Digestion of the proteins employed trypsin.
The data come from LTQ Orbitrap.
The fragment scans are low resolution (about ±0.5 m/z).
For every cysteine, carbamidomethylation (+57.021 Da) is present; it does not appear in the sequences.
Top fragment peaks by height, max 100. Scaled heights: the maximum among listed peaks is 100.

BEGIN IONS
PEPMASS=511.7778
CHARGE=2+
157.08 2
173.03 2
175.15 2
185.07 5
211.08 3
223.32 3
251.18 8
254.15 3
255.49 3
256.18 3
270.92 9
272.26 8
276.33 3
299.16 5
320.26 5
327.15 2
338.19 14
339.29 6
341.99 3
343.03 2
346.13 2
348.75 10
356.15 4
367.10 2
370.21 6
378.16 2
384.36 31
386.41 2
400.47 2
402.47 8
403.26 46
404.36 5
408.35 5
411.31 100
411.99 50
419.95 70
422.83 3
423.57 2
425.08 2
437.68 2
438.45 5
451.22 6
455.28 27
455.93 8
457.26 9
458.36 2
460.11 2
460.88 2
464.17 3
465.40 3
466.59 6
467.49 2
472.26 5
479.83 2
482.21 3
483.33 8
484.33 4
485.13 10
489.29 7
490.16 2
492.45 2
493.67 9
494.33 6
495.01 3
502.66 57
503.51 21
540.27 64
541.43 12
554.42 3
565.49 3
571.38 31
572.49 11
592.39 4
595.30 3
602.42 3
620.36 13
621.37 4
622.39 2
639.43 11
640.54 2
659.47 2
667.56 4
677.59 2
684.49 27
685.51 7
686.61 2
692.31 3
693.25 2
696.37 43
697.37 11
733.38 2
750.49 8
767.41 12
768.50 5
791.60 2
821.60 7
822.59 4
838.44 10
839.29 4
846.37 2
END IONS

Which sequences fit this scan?
LAAAGVHGNGR
Est. probability: 99%

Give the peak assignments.
175.15,y1+
185.07,b2+
256.18,b3+
270.92,y5++
327.15,b4+
346.13,y3+
348.75,y7++
384.36,y8++ or b5+
403.26,y4+
404.36,y4+ M+1
419.95,y9++
455.28,y10++ or a6+
483.33,b6+
502.66,parent-H2O++
540.27,y5+
541.43,y5+ M+1
602.42,b7-H2O+
620.36,b7+
639.43,y6+
640.54,y6+ M+1
696.37,y7+
697.37,y7+ M+1
767.41,y8+
768.50,y8+ M+1
838.44,y9+
839.29,y9+ M+1

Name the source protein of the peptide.
Nuclear pore complex protein GP210 (OsJ_30371, B9G551), residues 775 to 785.

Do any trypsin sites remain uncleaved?
Zero.

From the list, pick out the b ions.
b2, b3, b4, b6 and b7.